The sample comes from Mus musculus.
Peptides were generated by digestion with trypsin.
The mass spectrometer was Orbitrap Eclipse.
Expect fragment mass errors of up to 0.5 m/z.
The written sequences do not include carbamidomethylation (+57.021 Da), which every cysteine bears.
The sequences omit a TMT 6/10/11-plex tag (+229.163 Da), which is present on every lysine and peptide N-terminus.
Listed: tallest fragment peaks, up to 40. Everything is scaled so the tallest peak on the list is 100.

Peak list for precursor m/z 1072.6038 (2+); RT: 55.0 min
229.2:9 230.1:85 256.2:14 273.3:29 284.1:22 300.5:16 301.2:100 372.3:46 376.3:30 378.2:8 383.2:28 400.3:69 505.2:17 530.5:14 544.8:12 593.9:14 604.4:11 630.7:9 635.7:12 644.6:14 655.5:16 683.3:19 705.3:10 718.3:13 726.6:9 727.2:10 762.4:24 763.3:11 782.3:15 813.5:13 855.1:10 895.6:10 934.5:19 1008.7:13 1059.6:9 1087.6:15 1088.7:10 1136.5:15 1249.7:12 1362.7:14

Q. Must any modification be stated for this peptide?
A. No modifications to list.

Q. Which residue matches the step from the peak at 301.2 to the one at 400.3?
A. A gap of 99.1 fits valine (V), residue mass 99.1.

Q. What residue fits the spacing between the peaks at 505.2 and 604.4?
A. The difference is 99.2, which corresponds to valine (V), residue mass 99.1.

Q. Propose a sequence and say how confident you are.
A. AVPWVILSDGDGTVEK
Confidence: 99%

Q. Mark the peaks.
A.
  273.3 a1
  301.2 b1
  372.3 a2
  376.3 y1
  400.3 b2
  505.2 y2
  604.4 y3
  683.3 b4
  762.4 y5
  763.3 y5 M+1
  895.6 b6
  934.5 y7
  1008.7 b7
  1136.5 y9
  1249.7 y10 or b10-H2O
  1362.7 y11

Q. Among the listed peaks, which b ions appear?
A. b1, b2, b4, b6 and b7.

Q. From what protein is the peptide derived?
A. Soluble calcium-activated nucleotidase 1 (Cant1, Q8VCF1), residues 197 to 212.